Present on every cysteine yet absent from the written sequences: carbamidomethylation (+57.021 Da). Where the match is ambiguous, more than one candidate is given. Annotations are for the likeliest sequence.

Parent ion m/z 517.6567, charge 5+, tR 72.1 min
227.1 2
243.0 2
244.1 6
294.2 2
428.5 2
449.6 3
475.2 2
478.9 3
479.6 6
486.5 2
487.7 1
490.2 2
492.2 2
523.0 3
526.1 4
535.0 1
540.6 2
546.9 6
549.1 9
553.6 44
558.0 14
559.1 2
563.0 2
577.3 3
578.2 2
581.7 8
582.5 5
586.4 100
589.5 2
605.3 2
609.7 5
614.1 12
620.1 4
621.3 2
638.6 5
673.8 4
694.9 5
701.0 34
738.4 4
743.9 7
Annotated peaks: 244.1: b2+ +DQ; 581.7: b10++; 673.8: b12++ +AL; 227.1: b2-NH3+
Interpretation: DQIEWFKAGSALNHMANMHKQK (probable, 90%)
Mods: none
Formula: C113H174N34O32S2
Theoretical neutral mass: 2583.2475 Da
Error: -0.1 ppm
Bond coverage: 3 of 21
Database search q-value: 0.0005
Neutral mass: 2583.247 Da
Stretches of unproven order: D1-Q2, I3-S10, A11-L12, N13-K22

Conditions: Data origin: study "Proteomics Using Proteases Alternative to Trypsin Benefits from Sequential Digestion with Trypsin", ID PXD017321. Sample from Schizosaccharomyces pombe OY26. Instrument: LTQ Orbitrap Elite, CID. MS2 resolution: low (0.5 m/z tolerance).